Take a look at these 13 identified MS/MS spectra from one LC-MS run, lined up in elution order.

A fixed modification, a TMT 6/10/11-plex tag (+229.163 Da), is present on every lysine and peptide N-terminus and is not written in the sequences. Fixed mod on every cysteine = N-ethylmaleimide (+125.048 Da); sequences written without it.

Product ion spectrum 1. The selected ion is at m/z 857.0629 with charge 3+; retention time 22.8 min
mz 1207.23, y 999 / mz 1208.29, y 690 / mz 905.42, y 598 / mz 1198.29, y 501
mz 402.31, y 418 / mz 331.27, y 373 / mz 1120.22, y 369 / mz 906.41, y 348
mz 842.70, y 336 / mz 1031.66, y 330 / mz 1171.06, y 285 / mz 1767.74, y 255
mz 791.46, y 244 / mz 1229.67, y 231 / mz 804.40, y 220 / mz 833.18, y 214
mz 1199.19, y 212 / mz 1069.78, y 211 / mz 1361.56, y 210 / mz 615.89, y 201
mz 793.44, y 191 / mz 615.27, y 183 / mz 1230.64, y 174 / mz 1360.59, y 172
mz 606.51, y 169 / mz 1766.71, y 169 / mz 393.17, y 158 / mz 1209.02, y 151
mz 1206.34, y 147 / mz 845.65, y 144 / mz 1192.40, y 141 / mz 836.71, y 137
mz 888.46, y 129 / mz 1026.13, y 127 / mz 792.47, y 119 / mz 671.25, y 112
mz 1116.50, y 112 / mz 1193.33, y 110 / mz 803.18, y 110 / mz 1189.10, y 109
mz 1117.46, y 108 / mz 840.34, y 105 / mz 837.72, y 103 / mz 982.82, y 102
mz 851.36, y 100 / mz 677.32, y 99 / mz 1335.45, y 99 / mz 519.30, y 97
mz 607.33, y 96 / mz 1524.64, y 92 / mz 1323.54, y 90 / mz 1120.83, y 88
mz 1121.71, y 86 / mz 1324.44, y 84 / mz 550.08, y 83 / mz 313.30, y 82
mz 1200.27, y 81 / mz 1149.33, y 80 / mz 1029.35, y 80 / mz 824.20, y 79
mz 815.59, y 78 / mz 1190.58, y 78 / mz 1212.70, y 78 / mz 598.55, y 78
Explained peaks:
402.31 → y5 2+
671.25 → y9 2+
833.18 → y12 2+
982.82 → y15 2+
1026.13 → y16 2+
1069.78 → y17 2+
519.30 → b3
677.32 → b5
791.46 → b6
905.42 → b7
1116.50 → b9
1229.67 → b10
615.27 → b10 2+
1360.59 → b11
1198.29 → b18 2+
313.30 → y2-H2O
1029.35 → y7-NH3
1323.54 → y9-NH3
888.46 → b7-NH3
1212.70 → b10-NH3
1189.10 → b18-H2O 2+
331.27 → y2 or b1
606.51 → b10-H2O 2+ or b4
1120.22 → y18 2+ or b17 2+
851.36 → p-H2O 3+
792.47 → b6 isotope
906.41 → b7 isotope
1230.64 → b10 isotope
1324.44 → y9-NH3 isotope
ID: TTSSANNPNLMYQDECDRR
Match confidence: 99%
Not ruled out: -
Modified residues: only the fixed ones | Chemical formula: C101[13C]4H166N31[15N]O39S2 | Organism: Mus musculus

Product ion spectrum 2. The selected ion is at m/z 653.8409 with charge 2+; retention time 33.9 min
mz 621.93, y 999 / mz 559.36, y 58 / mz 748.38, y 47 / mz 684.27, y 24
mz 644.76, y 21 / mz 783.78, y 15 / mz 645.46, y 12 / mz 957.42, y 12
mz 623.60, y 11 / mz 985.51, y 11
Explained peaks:
748.38 → y5
559.36 → b3
985.51 → b6
644.76 → p-H2O 2+
ID: LTDCVVM(ox)R
Match confidence: 90%
Not ruled out: -
Modified residues: oxidation on M7 | Chemical formula: C52[13C]4H96N13[15N]O17S2

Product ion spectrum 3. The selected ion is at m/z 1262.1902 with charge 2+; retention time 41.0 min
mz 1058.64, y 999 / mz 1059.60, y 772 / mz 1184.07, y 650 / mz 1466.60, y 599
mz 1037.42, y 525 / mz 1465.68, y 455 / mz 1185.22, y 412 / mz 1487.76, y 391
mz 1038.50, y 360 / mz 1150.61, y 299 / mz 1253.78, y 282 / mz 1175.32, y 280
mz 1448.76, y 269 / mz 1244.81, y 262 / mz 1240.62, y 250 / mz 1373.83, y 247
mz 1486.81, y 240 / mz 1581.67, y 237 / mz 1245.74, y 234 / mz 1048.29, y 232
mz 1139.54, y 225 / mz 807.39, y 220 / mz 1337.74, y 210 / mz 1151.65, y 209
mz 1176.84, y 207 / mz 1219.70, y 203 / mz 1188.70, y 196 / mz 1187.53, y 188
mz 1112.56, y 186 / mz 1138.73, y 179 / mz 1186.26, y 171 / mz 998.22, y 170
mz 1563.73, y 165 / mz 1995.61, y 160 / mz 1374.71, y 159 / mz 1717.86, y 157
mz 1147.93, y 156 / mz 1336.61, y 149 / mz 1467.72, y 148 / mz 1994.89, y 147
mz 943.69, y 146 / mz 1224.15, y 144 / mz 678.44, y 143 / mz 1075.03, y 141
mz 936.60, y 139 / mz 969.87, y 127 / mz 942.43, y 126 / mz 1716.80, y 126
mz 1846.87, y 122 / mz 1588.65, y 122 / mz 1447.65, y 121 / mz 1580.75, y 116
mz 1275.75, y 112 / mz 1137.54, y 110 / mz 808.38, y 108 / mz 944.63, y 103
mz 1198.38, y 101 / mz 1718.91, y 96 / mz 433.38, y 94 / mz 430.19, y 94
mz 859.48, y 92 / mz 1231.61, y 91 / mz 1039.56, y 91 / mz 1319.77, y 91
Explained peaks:
433.38 → y2
678.44 → y4
807.39 → y5
1037.42 → y7
1150.61 → y8
1336.61 → y10
1465.68 → y11
1580.75 → y12
1994.89 → y14
998.22 → y14 2+
1112.56 → y16 2+
430.19 → b2
943.69 → b5
1058.64 → b6
1187.53 → b7
1373.83 → b9
1486.81 → b10
1716.80 → b12
1231.61 → y9-H2O
1563.73 → y12-NH3
808.38 → y5 isotope
944.63 → b5 isotope
1038.50 → y7 isotope
1059.60 → b6 isotope
1151.65 → y8 isotope
1374.71 → b9 isotope
1717.86 → b12 isotope
ID: AEVGKDESVITEEMNGK
Match confidence: 99%
Not ruled out: -
Modified residues: only the fixed ones | Chemical formula: C99[13C]12H186N23[15N]3O37S | Organism: Mus musculus

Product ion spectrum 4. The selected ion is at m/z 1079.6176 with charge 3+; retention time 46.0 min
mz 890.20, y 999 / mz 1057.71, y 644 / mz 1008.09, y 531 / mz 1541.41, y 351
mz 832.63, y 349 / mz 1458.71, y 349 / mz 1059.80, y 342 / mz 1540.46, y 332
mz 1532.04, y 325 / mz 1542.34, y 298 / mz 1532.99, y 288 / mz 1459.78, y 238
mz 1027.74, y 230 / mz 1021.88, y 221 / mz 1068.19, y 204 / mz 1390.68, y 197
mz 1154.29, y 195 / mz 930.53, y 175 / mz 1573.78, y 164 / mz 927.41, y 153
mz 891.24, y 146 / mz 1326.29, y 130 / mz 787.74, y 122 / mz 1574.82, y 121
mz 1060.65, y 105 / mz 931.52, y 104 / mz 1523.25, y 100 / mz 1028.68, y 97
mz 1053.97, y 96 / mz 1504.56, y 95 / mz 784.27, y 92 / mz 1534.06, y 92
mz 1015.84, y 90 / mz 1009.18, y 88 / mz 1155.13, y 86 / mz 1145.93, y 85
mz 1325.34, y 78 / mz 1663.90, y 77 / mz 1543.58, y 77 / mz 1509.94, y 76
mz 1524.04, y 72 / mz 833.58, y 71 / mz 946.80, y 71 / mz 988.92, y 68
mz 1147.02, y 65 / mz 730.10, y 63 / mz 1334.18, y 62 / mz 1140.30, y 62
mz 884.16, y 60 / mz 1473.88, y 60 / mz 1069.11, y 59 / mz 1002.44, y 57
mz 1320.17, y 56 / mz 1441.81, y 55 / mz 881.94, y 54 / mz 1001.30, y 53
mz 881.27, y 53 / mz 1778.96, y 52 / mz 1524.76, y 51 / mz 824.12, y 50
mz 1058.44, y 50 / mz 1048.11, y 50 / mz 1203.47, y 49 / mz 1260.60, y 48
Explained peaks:
930.53 → y8
1458.71 → y11
730.10 → y11 2+
1573.78 → y12
787.74 → y12 2+
1002.44 → b5
1663.90 → b11
1778.96 → b12
890.20 → b12 2+
1154.29 → b15 2+
1390.68 → b19 2+
1532.04 → b22 2+
1021.88 → b22 3+
1441.81 → y11-NH3
832.63 → b11 2+ or b3
927.41 → b19 3+ or b4-H2O
1523.25 → b22-NH3 2+ or b22-H2O 2+
931.52 → y8 isotope
1459.78 → y11 isotope
1574.82 → y12 isotope
ID: KMNLGVGAYRDDNGKPYVLPSVR
Match confidence: 99%
Not ruled out: -
Modified residues: only the fixed ones | Chemical formula: C136[13C]12H241N36[15N]3O39S | Organism: Mus musculus

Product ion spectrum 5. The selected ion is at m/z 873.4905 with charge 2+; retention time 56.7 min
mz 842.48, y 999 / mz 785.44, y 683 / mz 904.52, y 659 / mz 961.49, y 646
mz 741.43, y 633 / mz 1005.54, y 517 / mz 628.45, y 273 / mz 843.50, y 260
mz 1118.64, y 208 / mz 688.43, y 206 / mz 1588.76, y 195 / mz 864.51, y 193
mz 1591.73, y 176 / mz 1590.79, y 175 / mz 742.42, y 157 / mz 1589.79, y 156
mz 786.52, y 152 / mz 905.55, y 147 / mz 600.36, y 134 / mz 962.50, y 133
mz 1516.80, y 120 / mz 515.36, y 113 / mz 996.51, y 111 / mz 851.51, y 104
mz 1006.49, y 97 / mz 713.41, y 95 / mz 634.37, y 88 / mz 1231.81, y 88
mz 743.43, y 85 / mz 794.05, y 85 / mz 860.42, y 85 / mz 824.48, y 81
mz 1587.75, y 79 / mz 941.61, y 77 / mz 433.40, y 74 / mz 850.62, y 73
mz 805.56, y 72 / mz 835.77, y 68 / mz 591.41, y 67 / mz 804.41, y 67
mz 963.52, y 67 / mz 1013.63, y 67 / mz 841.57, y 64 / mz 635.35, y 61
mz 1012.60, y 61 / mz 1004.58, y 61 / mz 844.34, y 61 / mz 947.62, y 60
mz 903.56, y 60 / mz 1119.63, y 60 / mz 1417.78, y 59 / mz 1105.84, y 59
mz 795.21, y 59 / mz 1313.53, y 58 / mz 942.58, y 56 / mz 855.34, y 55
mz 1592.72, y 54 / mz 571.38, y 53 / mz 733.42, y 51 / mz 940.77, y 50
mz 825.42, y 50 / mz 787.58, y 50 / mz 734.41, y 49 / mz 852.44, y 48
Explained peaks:
433.40 → y2
591.41 → y4
688.43 → y5
785.44 → y6
842.48 → y7
1005.54 → y8
1118.64 → y9
1231.81 → y10
515.36 → b2
628.45 → b3
741.43 → b4
904.52 → b5
961.49 → b6
824.48 → y7-H2O
600.36 → a3
713.41 → a4
864.51 → p-H2O 2+
742.42 → b4 isotope
786.52 → y6 isotope
843.50 → y7 isotope
905.55 → b5 isotope
962.50 → b6 isotope
1006.49 → y8 isotope
1119.63 → y9 isotope
ID: GCLLYGPPGTGK
Match confidence: 99%
Not ruled out: -
Modified residues: only the fixed ones | Chemical formula: C74[13C]8H130N16[15N]2O21S | Organism: Mus musculus

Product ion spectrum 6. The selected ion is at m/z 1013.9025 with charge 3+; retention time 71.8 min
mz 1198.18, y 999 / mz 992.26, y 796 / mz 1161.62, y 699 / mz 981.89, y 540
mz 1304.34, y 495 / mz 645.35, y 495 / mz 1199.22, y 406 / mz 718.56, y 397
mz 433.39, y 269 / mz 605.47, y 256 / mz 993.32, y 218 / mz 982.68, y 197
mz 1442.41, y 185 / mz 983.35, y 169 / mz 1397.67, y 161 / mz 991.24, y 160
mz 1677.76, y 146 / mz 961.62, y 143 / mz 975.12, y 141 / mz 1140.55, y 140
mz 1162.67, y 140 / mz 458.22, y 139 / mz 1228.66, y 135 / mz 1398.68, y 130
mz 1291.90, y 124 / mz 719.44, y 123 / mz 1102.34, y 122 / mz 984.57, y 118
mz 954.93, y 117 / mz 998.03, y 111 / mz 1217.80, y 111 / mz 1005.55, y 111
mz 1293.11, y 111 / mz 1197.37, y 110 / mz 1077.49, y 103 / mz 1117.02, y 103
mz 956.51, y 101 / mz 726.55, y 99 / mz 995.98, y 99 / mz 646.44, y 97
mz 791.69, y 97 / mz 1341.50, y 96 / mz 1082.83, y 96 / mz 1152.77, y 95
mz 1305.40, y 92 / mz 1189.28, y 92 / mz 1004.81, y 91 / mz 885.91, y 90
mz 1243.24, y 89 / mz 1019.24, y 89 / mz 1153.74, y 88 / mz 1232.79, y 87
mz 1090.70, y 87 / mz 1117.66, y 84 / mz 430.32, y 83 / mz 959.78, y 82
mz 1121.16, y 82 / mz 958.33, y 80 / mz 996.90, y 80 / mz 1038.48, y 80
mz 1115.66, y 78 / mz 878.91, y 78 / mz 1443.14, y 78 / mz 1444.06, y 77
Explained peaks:
433.39 → y2
645.35 → y4
1117.66 → y6
791.69 → y10 2+
885.91 → y12 2+
1019.24 → y15 2+
1161.62 → y18 2+
1291.90 → y20 2+
1341.50 → y21 2+
458.22 → b2
605.47 → b3
718.56 → b4
1198.18 → b18 2+
1304.34 → b20 2+
1152.77 → y18-H2O 2+
1189.28 → b18-H2O 2+
430.32 → a2
646.44 → y4 isotope
719.44 → b4 isotope
ID: EVFLPSTPGLGMHVEVKDPDGK
Match confidence: 99%
Not ruled out: -
Modified residues: only the fixed ones | Chemical formula: C129[13C]12H226N29[15N]3O39S | Organism: Mus musculus

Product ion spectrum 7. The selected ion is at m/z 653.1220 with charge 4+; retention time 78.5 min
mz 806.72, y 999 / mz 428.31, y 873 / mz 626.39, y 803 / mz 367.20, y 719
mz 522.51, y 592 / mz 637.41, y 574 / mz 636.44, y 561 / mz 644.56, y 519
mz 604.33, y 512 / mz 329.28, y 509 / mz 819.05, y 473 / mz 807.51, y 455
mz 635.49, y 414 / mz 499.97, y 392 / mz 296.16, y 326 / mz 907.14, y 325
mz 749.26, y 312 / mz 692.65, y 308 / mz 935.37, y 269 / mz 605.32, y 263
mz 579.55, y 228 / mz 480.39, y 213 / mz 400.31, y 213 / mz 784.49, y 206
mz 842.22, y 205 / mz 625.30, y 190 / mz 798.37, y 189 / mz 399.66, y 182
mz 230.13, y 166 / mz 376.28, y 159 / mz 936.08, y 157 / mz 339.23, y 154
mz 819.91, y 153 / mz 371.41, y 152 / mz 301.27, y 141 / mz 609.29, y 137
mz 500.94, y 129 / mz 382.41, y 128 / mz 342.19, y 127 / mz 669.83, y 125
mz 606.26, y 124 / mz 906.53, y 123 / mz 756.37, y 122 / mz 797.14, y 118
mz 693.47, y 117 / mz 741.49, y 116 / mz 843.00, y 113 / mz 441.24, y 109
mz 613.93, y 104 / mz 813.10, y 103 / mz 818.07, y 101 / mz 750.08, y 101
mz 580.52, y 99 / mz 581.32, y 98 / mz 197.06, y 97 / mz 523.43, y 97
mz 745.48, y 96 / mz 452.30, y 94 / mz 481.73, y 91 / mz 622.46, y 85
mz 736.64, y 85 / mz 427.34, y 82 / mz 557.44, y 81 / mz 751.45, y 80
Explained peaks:
376.28 → y1
604.33 → y2
741.49 → y3
371.41 → y3 2+
798.37 → y4
499.97 → y6 2+
557.44 → y7 2+
613.93 → y8 2+
522.51 → b5 2+
579.55 → b6 2+
692.65 → b8 2+
749.26 → b9 2+
806.72 → b10 2+
842.22 → b11 2+
906.53 → b12 2+
935.37 → b13 2+
605.32 → y2 isotope
ID: DLKLDNILLDAEGHCK
Match confidence: 99%
Not ruled out: -
Modified residues: only the fixed ones | Chemical formula: C107[13C]12H196N25[15N]3O34S | Organism: Mus musculus

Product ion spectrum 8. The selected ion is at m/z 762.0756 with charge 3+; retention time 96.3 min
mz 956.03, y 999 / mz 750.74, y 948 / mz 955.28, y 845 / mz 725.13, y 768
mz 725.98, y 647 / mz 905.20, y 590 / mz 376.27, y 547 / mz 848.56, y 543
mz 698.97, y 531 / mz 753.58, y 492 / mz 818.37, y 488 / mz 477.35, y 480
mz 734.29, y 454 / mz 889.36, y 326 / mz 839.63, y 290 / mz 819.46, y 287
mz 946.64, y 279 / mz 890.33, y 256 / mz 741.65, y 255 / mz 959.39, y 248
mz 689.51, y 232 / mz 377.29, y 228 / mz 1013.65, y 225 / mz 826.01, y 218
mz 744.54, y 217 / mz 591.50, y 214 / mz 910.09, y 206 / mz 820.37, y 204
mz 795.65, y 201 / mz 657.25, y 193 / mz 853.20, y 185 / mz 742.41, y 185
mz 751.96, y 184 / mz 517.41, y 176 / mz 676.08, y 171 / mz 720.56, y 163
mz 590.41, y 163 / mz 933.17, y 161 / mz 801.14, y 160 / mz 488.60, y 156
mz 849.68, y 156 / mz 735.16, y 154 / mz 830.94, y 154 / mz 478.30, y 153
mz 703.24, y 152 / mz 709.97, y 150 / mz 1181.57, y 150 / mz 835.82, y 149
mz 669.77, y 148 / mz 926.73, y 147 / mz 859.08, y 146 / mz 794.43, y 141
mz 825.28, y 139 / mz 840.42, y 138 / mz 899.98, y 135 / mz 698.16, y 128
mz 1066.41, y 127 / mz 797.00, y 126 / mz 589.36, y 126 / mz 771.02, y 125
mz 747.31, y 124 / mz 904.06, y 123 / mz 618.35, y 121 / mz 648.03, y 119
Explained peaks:
376.27 → y1
477.35 → y2
590.41 → y3
818.37 → y4
889.36 → y5
905.20 → b7
517.41 → b9 2+
648.03 → b11 2+
734.29 → b13 2+
955.28 → b16 2+
725.13 → b13-H2O 2+
689.51 → b5 or b12-H2O 2+
478.30 → y2 isotope
819.46 → y4 isotope
ID: AAFGLSEAGFNTACLTK
Match confidence: 90%
Not ruled out: -
Modified residues: only the fixed ones | Chemical formula: C97[13C]8H164N22[15N]2O30S | Organism: Mus musculus

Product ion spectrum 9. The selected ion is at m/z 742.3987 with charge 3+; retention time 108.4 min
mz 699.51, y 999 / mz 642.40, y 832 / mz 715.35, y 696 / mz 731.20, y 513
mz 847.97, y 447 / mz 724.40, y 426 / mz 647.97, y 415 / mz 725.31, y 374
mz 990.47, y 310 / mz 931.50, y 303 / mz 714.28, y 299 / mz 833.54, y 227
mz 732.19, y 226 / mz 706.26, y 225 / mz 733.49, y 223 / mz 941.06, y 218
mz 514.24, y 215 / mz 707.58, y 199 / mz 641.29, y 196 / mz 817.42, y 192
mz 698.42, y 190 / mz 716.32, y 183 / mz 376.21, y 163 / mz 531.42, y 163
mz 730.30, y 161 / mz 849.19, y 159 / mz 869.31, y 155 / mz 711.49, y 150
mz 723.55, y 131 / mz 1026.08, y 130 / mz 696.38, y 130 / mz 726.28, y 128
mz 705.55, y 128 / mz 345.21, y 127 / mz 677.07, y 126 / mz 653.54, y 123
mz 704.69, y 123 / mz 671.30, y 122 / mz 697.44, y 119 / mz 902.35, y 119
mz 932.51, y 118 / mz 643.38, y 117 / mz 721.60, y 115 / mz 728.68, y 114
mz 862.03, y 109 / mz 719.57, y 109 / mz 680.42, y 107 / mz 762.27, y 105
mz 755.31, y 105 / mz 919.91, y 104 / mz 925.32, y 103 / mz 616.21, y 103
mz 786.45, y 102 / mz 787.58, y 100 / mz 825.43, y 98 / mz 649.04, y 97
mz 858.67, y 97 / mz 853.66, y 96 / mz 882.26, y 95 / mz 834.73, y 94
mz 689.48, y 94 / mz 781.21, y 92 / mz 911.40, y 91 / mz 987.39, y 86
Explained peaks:
345.21 → y3
531.42 → y4
817.42 → y7
931.50 → y8
653.54 → y11 2+
833.54 → b6
647.97 → b10 2+
847.97 → b14 2+
941.06 → b15 2+
990.47 → b16 2+
1026.08 → b17 2+
698.42 → y6-H2O
834.73 → b6 isotope
932.51 → y8 isotope
ID: FNGTIASFNINTNAWVAR
Match confidence: 99%
Not ruled out: -
Modified residues: only the fixed ones | Chemical formula: C98[13C]4H154N27[15N]O28 | Organism: Mus musculus

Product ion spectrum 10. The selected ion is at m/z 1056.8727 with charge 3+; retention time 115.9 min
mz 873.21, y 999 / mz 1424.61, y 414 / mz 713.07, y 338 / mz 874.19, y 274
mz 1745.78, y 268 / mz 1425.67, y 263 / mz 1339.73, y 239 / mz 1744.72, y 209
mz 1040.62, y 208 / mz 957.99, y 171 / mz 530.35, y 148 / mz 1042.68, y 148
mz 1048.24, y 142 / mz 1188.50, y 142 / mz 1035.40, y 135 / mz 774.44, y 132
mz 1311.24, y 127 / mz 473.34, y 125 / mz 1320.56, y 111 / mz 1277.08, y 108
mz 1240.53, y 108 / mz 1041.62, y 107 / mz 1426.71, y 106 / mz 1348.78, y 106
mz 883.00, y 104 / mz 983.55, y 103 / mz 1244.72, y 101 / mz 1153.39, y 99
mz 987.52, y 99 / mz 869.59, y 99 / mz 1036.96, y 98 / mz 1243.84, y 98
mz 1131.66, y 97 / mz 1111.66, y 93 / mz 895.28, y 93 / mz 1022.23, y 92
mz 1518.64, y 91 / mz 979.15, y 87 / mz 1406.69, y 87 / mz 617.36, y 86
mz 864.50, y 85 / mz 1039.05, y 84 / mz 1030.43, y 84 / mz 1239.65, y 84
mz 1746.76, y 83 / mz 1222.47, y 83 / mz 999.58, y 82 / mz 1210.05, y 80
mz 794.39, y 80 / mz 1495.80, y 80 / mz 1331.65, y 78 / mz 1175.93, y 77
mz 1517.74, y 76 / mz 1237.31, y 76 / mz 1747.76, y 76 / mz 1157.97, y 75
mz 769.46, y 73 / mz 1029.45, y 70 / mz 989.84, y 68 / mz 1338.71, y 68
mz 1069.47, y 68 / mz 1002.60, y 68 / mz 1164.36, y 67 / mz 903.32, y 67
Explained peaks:
473.34 → y2
530.35 → y3
617.36 → y4
1164.36 → y9
1424.61 → y11
713.07 → y11 2+
883.00 → y14 2+
1188.50 → b8
1517.74 → b11
1744.72 → b13
873.21 → b13 2+
1277.08 → b20 2+
1320.56 → b21 2+
1348.78 → b22 2+
1406.69 → y11-H2O
1311.24 → b21-H2O 2+
1339.73 → b22-H2O 2+
1425.67 → y11 isotope
1745.78 → b13 isotope
ID: CELSSSVQTDINLPYLTM(ox)DASGPK
Match confidence: 90%
Not ruled out: -
Modified residues: oxidation on M18 | Chemical formula: C131[13C]8H224N30[15N]2O47S2 | Organism: Mus musculus

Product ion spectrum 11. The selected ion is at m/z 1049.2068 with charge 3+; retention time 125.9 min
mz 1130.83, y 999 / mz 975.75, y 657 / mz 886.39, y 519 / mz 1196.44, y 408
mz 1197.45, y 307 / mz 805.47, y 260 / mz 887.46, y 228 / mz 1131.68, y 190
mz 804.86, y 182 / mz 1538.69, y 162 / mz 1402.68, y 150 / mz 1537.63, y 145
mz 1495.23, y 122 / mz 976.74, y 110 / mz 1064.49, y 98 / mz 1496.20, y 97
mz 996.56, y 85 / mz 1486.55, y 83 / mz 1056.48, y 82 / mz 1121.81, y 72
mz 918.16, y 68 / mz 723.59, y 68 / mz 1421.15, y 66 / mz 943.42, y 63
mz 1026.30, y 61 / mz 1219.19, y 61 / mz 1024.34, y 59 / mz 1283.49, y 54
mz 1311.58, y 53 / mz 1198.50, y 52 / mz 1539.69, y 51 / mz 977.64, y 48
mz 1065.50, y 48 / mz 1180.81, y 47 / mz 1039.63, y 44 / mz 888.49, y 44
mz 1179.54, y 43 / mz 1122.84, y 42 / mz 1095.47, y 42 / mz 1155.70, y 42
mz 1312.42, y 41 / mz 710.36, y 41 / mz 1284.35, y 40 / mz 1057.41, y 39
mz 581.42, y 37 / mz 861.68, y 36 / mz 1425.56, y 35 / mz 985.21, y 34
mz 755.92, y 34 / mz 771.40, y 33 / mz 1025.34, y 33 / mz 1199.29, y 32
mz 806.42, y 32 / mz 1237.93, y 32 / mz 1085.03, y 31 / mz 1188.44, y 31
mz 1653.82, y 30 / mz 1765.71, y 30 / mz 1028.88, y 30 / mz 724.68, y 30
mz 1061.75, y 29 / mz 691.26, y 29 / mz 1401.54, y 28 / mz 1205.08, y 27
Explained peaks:
710.36 → y6
1024.34 → y9
1095.47 → y10
1196.44 → y11
1311.58 → y12
1537.63 → y14
1765.71 → y16
1130.83 → y21 2+
771.40 → b4
886.39 → b5
943.42 → b6
1056.48 → b7
804.86 → b12 2+
918.16 → b14 2+
975.75 → b15 2+
1061.75 → b17 2+
1486.55 → b25 2+
887.46 → b5 isotope
1025.34 → y9 isotope
1057.41 → b7 isotope
1197.45 → y11 isotope
1312.42 → y12 isotope
1538.69 → y14 isotope
ID: ICTVDGIPARLDILDTAGQEEFGAMR
Match confidence: 99%
Not ruled out: -
Modified residues: only the fixed ones | Chemical formula: C133[13C]4H222N35[15N]O44S2 | Organism: Mus musculus

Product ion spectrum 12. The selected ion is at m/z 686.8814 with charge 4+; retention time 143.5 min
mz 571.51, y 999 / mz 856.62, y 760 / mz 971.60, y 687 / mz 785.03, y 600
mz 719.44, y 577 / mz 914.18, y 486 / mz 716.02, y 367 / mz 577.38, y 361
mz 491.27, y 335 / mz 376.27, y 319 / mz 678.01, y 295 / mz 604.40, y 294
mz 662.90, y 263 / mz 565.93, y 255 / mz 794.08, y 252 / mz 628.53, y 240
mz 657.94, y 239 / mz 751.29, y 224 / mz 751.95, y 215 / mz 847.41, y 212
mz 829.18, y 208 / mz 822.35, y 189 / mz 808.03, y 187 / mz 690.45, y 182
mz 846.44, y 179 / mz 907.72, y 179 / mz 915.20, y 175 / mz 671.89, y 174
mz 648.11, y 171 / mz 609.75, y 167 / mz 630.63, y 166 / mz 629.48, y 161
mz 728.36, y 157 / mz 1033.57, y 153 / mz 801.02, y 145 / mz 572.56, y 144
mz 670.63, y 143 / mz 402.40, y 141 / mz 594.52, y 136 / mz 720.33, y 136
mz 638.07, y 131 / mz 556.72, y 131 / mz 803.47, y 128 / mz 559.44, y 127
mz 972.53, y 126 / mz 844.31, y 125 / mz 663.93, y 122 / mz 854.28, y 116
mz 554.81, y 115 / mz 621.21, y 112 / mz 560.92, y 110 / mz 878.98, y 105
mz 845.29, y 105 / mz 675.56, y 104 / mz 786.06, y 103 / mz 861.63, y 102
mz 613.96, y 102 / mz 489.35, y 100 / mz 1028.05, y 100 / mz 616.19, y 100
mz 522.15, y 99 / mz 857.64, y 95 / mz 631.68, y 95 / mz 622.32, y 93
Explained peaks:
675.56 → y5
716.02 → y13 2+
808.03 → y15 2+
856.62 → y16 2+
571.51 → y16 3+
914.18 → y17 2+
971.60 → y18 2+
1028.05 → y19 2+
577.38 → b3
690.45 → b4
803.47 → b5
1033.57 → b7
ID: ALYLLDDPLAAVDADVANHLLHR
Match confidence: 99%
Not ruled out: -
Modified residues: only the fixed ones | Chemical formula: C121[13C]4H199N32[15N]O36

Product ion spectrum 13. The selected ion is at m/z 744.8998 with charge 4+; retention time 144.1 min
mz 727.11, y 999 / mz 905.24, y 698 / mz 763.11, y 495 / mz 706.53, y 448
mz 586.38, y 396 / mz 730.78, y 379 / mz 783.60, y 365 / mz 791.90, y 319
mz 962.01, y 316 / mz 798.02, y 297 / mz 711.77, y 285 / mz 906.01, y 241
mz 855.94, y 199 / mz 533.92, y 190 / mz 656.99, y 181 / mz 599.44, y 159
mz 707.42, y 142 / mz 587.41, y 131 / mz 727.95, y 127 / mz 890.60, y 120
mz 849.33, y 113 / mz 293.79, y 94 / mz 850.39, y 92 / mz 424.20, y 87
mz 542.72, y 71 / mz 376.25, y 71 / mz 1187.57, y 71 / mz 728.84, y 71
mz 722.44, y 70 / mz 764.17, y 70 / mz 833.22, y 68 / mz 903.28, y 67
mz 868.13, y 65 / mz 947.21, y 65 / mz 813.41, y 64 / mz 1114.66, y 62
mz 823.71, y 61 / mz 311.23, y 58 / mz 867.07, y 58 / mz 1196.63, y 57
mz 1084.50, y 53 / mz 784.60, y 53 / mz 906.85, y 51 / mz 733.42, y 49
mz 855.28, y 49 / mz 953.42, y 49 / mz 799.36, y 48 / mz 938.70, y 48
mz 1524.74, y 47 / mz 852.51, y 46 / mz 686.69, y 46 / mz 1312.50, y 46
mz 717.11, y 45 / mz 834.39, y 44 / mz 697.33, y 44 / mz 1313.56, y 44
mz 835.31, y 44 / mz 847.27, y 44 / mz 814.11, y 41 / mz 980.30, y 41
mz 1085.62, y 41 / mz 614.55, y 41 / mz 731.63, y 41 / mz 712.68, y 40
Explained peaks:
376.25 → y1
586.38 → y3
293.79 → y3 2+
727.11 → y10 2+
783.60 → y11 2+
833.22 → y12 2+
890.60 → y13 2+
947.21 → y14 2+
1084.50 → b7
599.44 → b8 2+
1312.50 → b9
656.99 → b9 2+
1524.74 → b11
763.11 → b11 2+
1114.66 → b17 2+
697.33 → b10-H2O 2+
867.07 → b13-H2O 2+
706.53 → b10 2+ or b4
587.41 → y3 isotope
1085.62 → b7 isotope
1313.56 → b9 isotope
ID: FLTDQSYIDVLPEFQDSYPIK
Match confidence: 90%
Not ruled out: -
Modified residues: only the fixed ones | Chemical formula: C134[13C]8H212N26[15N]2O41 | Organism: Mus musculus

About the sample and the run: The sample is from Mus musculus. Protein cleavage by trypsin. The measurements used LTQ Orbitrap Velos as the mass spectrometer and CID for fragmentation. MS2 resolution: low (0.5 m/z tolerance).